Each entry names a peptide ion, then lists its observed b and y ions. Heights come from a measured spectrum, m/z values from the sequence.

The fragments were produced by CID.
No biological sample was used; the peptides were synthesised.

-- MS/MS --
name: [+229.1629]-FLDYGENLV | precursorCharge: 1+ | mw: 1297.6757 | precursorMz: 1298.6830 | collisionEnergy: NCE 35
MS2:
377.24 / 5 (b1)
490.32 / 11 (b2)
605.35 / 91 (b3)
768.41 / 26 (b4)
825.43 / 18 (b5)
922.45 / 1 (y8)
954.48 / 50 (b6)
1068.52 / 87 (b7)
1181.60 / 100 (b8)

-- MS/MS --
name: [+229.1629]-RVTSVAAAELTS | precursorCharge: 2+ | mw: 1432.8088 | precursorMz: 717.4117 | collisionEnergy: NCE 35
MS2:
386.27 / 2 (b1)
422.27 / 4 (b6(2+))
449.22 / 2 (y4)
457.78 / 13 (b7(2+))
485.34 / 4 (b2)
493.30 / 22 (b8(2+))
557.82 / 93 (b9(2+))
586.39 / 2 (b3)
614.37 / 100 (b10(2+))
664.89 / 57 (b11(2+))
673.42 / 6 (b4)
772.49 / 5 (b5)
843.52 / 7 (b6)
914.56 / 10 (b7)
985.60 / 11 (b8)
1114.64 / 19 (b9)
1227.73 / 7 (b10)

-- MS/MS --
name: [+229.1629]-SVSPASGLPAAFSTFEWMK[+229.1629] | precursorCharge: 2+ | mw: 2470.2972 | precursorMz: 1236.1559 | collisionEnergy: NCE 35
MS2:
376.28 / 17 (y1)
416.27 / 9 (b2)
503.30 / 23 (b3)
507.32 / 9 (y2)
600.36 / 2 (b4)
671.39 / 14 (b5)
688.35 / 3 (y9(2+))
693.40 / 23 (y3)
723.87 / 2 (y10(2+))
758.42 / 16 (b6)
772.39 / 5 (y11(2+))
815.45 / 40 (b7)
822.44 / 12 (y4)
828.94 / 3 (y12(2+))
857.45 / 4 (y13(2+))
900.96 / 26 (y14(2+))
928.53 / 78 (b8)
936.48 / 7 (y15(2+))
969.51 / 13 (y5)
985.01 / 7 (y16(2+))
1025.58 / 6 (b9)
1028.52 / 7 (y17(2+))
1070.55 / 16 (y6)
1078.06 / 10 (y18(2+))
1096.62 / 15 (b10)
1157.59 / 22 (y7)
1167.66 / 22 (b11)
1304.65 / 33 (y8)
1314.73 / 10 (b12)
1375.69 / 15 (y9)
1401.76 / 6 (b13)
1446.73 / 7 (y10)
1502.81 / 4 (b14)
1543.78 / 100 (y11)
1649.87 / 5 (b15)
1656.87 / 7 (y12)
1713.89 / 9 (y13)
1778.92 / 8 (b16)
1800.92 / 8 (y14)
1871.96 / 3 (y15)
1965.00 / 4 (b17)
1969.01 / 15 (y16)

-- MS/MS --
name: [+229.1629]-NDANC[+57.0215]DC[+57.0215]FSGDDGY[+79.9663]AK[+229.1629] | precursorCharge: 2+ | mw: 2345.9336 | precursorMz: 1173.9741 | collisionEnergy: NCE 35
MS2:
344.21 / 2 (b1)
376.28 / 10 (y1)
447.31 / 7 (y2)
459.24 / 29 (b2)
530.28 / 6 (b3)
644.32 / 8 (b4)
690.34 / 2 (y3)
747.36 / 100 (y4)
804.35 / 6 (b5)
852.32 / 2 (y12(2+))
862.39 / 49 (y5)
919.38 / 82 (b6)
944.86 / 2 (y14(2+))
977.42 / 5 (y6)
1002.37 / 1 (y15(2+))
1034.44 / 14 (y7)
1079.41 / 14 (b7)
1121.47 / 17 (y8)
1226.48 / 14 (b8)
1268.54 / 7 (y9)
1313.51 / 11 (b9)
1370.53 / 5 (b10)
1428.57 / 16 (y10)
1485.56 / 49 (b11)
1543.60 / 5 (y11)
1600.58 / 79 (b12)
1657.61 / 2 (b13)
1703.63 / 2 (y12)
1817.67 / 3 (y13)
1888.71 / 16 (y14)
1900.64 / 4 (b14)
1971.67 / 8 (b15)

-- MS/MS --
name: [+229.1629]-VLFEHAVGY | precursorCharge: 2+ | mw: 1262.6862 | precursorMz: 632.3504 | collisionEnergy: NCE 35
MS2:
239.10 / 1 (y2)
338.17 / 1 (y3)
409.21 / 1 (y4)
428.25 / 53 (b5(2+))
463.77 / 100 (b6(2+))
513.30 / 67 (b7(2+))
541.81 / 39 (b8(2+))
546.27 / 2 (y5)
589.39 / 2 (b3)
718.43 / 10 (b4)
855.49 / 6 (b5)
926.53 / 6 (b6)

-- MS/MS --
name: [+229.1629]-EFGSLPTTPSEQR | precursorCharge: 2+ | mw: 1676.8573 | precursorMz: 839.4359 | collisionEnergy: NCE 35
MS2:
303.18 / 13 (y2)
359.21 / 19 (b1)
506.28 / 13 (b2)
519.25 / 1 (y4)
563.30 / 15 (b3)
616.30 / 25 (y5)
650.33 / 46 (b4)
717.35 / 9 (y6)
763.42 / 68 (b5)
818.40 / 11 (y7)
860.47 / 2 (b6)
915.45 / 100 (y8)
961.52 / 10 (b7)
1028.54 / 15 (y9)
1062.57 / 20 (b8)
1115.57 / 11 (y10)
1172.59 / 19 (y11)
1246.65 / 2 (b10)
1319.66 / 28 (y12)
1375.69 / 13 (b11)
1503.75 / 5 (b12)

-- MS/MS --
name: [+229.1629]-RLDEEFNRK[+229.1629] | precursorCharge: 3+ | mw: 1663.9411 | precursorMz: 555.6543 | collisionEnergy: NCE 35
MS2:
307.69 / 16 (b3(2+))
323.71 / 2 (y3(2+))
372.22 / 2 (b4(2+))
376.28 / 19 (y1)
386.27 / 6 (b1)
397.25 / 63 (y4(2+))
436.74 / 3 (b5(2+))
461.77 / 77 (y5(2+))
499.36 / 2 (b2)
510.27 / 2 (b6(2+))
526.29 / 100 (y6(2+))
532.38 / 3 (y2)
567.29 / 2 (b7(2+))
583.80 / 4 (y7(2+))
614.38 / 67 (b3)
640.35 / 20 (y8(2+))
645.34 / 22 (b8(2+))
646.42 / 7 (y3)
743.42 / 19 (b4)
872.47 / 13 (b5)

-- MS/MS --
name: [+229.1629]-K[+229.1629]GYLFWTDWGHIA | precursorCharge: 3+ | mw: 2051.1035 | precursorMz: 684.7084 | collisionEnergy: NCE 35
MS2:
340.20 / 2 (y3)
404.26 / 1 (b3(2+))
460.80 / 4 (b4(2+))
534.34 / 6 (b5(2+))
566.76 / 1 (y9(2+))
583.30 / 11 (y5)
627.38 / 7 (b6(2+))
735.41 / 98 (b8(2+))
799.37 / 1 (y7)
828.45 / 13 (b9(2+))
856.96 / 100 (b10(2+))
925.49 / 15 (b11(2+))

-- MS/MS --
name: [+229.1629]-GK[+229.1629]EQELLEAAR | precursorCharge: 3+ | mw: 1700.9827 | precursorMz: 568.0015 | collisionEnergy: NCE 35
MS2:
175.12 / 8 (y1)
317.19 / 20 (y3)
322.73 / 3 (b2(2+))
387.25 / 23 (b3(2+))
446.24 / 5 (y4)
451.28 / 10 (b4(2+))
515.80 / 54 (b5(2+))
529.78 / 1 (y9(2+))
559.32 / 12 (y5)
572.34 / 23 (b6(2+))
628.88 / 39 (b7(2+))
672.40 / 19 (y6)
693.41 / 92 (b8(2+))
708.41 / 2 (y10(2+))
728.92 / 47 (b9(2+))
764.44 / 37 (b10(2+))
773.49 / 100 (b3)
801.45 / 6 (y7)
929.51 / 9 (y8)
1058.55 / 2 (y9)

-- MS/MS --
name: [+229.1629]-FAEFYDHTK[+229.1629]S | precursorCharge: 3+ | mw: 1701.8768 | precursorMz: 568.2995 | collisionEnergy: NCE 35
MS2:
351.21 / 51 (y4(2+))
377.24 / 5 (b1)
408.72 / 56 (y5(2+))
448.28 / 10 (b2)
463.31 / 82 (y2)
490.26 / 13 (y6(2+))
570.27 / 13 (b7(2+))
577.32 / 56 (b3)
620.80 / 69 (b8(2+))
628.31 / 3 (y8(2+))
663.83 / 5 (y9(2+))
701.41 / 23 (y4)
724.39 / 56 (b4)
799.42 / 5 (b9(2+))
816.44 / 15 (y5)
887.45 / 28 (b5)
979.50 / 51 (y6)
1002.48 / 100 (b6)

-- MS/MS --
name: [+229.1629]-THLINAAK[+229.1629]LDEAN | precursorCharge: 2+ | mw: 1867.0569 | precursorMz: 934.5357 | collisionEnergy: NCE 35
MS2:
331.22 / 3 (b1)
440.27 / 2 (b6(2+))
468.28 / 8 (b2)
581.36 / 13 (b3)
654.41 / 16 (b8(2+))
694.44 / 12 (b4)
710.96 / 15 (b9(2+))
768.47 / 100 (b10(2+))
808.49 / 7 (b5)
832.99 / 39 (b11(2+))
868.51 / 26 (b12(2+))
879.52 / 7 (b6)
918.51 / 4 (y6)
950.56 / 4 (b7)
989.55 / 5 (y7)
1060.58 / 5 (y8)
1174.63 / 12 (y9)
1287.71 / 10 (y10)
1307.82 / 1 (b8)
1400.79 / 3 (y11)
1537.85 / 3 (y12)

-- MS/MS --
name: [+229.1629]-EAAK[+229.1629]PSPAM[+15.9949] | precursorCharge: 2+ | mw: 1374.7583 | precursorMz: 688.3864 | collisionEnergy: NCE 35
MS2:
237.09 / 1 (y2)
334.14 / 15 (y3)
359.21 / 14 (b1)
421.18 / 2 (y4)
430.25 / 40 (b2)
473.77 / 3 (y7(2+))
478.30 / 3 (b5(2+))
501.29 / 10 (b3)
509.28 / 2 (y8(2+))
518.23 / 22 (y5)
521.82 / 40 (b6(2+))
570.34 / 3 (b7(2+))
605.86 / 100 (b8(2+))
858.54 / 54 (b4)
875.49 / 6 (y6)
946.52 / 5 (y7)
955.60 / 1 (b5)
1017.56 / 9 (y8)
1042.63 / 15 (b6)
1210.72 / 2 (b8)

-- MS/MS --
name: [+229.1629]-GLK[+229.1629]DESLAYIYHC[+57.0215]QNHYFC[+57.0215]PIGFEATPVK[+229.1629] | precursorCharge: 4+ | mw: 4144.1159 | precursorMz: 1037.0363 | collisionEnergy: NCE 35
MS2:
376.28 / 20 (y1)
436.78 / 10 (b4(2+))
475.34 / 5 (y2)
501.31 / 2 (b5(2+))
544.82 / 5 (b6(2+))
572.40 / 98 (y3)
601.36 / 8 (b7(2+))
636.88 / 15 (b8(2+))
644.38 / 5 (y10(2+))
673.44 / 38 (y4)
718.41 / 27 (b9(2+))
724.39 / 5 (y11(2+))
744.48 / 32 (y5)
751.06 / 2 (b15(3+))
757.53 / 2 (b3)
766.37 / 5 (y17(3+))
774.96 / 18 (b10(2+))
796.74 / 15 (b16(3+))
812.06 / 5 (y18(3+))
851.10 / 43 (b17(3+))
856.49 / 25 (b11(2+))
872.56 / 10 (b4)
873.52 / 27 (y6)
879.46 / 2 (y13(2+))
900.12 / 25 (b18(3+))
904.11 / 2 (y20(3+))
925.02 / 18 (b12(2+))
947.99 / 15 (y14(2+))
958.46 / 5 (y21(3+))
982.14 / 2 (y22(3+))
985.82 / 5 (b20(3+))
1001.60 / 12 (b5)
1005.03 / 10 (b13(2+))
1019.84 / 12 (y23(3+))
1020.59 / 15 (y7)
1023.51 / 10 (b21(3+))
1042.52 / 12 (b22(3+))
1048.85 / 2 (y24(3+))
1077.61 / 45 (y8)
1088.64 / 2 (b6)
1091.86 / 75 (y25(3+))
1126.08 / 15 (b15(2+))
1149.06 / 5 (y17(2+))
1158.23 / 100 (b25(3+))
1190.70 / 5 (y9)
1191.92 / 85 (b26(3+))
1194.61 / 22 (b16(2+))
1201.72 / 5 (b7)
1217.59 / 8 (y18(2+))
1224.27 / 5 (b27(3+))
1249.29 / 2 (y27(3+))
1272.76 / 5 (b8)
1276.14 / 18 (b17(2+))
1287.75 / 22 (y10)
1299.12 / 5 (y19(2+))
1349.68 / 38 (b18(2+))
1355.66 / 5 (y20(2+))
1429.69 / 12 (b19(2+))
1435.82 / 5 (b9)
1437.19 / 2 (y21(2+))
1447.78 / 8 (y11)
1548.90 / 5 (b10)
1563.27 / 5 (b22(2+))
1594.85 / 2 (y12)
1711.97 / 2 (b11)